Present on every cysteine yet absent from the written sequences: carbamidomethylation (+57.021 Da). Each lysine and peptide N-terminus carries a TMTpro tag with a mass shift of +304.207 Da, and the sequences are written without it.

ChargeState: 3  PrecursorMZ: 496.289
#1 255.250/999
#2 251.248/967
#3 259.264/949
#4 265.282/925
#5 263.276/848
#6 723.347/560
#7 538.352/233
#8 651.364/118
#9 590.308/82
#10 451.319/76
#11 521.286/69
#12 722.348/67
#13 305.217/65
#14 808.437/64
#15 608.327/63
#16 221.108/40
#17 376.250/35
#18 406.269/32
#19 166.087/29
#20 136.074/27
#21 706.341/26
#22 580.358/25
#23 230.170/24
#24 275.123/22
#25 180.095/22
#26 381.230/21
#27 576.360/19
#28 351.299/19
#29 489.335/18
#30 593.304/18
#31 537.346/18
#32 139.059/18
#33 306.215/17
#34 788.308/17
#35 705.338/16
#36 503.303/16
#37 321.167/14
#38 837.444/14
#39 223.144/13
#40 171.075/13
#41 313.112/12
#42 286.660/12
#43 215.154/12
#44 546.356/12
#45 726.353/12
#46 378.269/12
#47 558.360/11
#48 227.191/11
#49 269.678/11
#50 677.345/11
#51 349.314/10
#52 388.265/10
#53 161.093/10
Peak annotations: y1 = 451.32, y2 = 538.35, y2^2 = 269.68, b1 = 406.27, b2 = 521.29, b3 = 608.33, b4 = 723.35, b3-H2O = 590.31, b4-H2O = 705.34, a1 = 378.27
Proposed peptides:
#1 TDSDIISK (near certain, 99%)
Modified residues: only the fixed ones | Calculated monoisotopic mass: 1485.8536 Da | Cleavages seen: 6 of 7 | Observed mass: 1485.845 Da

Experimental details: Sample: Cricetulus griseus. Recorded for this sample: run type: fraction series; strain: CHO-K1 GS; material: cells; extract: tryptic peptides, high pH reversed-phase fraction; fraction: fraction 2. Protease used: trypsin. Which instrument? timsTOF Pro.